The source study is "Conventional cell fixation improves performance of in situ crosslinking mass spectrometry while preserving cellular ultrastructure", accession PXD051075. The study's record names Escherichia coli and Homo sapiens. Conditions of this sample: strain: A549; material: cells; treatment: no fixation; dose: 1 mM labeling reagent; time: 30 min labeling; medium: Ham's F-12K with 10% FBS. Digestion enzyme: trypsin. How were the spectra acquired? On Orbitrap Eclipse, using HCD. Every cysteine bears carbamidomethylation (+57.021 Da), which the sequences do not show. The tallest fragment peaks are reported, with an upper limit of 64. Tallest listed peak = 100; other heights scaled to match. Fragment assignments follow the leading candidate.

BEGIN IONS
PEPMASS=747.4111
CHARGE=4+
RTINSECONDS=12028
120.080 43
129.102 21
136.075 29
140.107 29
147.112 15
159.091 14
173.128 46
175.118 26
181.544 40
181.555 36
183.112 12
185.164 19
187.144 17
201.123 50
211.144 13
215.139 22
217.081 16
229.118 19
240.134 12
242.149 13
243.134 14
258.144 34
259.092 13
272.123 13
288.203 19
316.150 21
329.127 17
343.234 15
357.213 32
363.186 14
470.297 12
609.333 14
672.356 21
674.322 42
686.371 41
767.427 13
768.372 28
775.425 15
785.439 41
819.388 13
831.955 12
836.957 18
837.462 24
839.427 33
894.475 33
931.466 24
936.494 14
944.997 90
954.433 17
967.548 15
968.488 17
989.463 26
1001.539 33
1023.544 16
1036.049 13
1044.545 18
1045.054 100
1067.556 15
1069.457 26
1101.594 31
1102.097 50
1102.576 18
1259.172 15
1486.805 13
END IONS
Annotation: 129.102 (y1-H2O+), 147.112 (y1+), 173.128 (a2+), 183.112 (b2-H2O+), 187.144 (internal-LT-CO), 201.123 (b2+), 215.139 (internal-LT), 217.081 (internal-TD), 229.118 (internal-VE), 240.134 (b3-H2O+), 243.134 (internal-EL), 258.144 (b3+), 316.150 (internal-VTD), 357.213 (y3-H2O+), 470.297 (b5+), 686.371 (b7+), 767.427 (b8-H2O+), 785.439 (b8+), 836.957 (y14++), 837.462 (y14++ 13C), 894.475 (y15++), 944.997 (y16++), 967.548 (b10-H2O+), 1001.539 (y17++), 1036.049 (y18-H2O++), 1045.054 (y18++), 1101.594 (y19++), 1102.097 (y19++ 13C), 1259.172 (y22++), 1486.805 (y12+)
Top hit: ISGLVTDVISLTDSVQELENKIEKVEK
P(correct): 90%
Also possible: none
PTMs: none; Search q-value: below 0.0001; Protein: Inhibitor of nuclear factor kappa-B kinase-interacting protein (IKBIP, Q70UQ0); Residues: 182-208; Residues whose order the peaks leave open: I1-S2, L4-V5, T6-D7, S14-V15, Q16-E26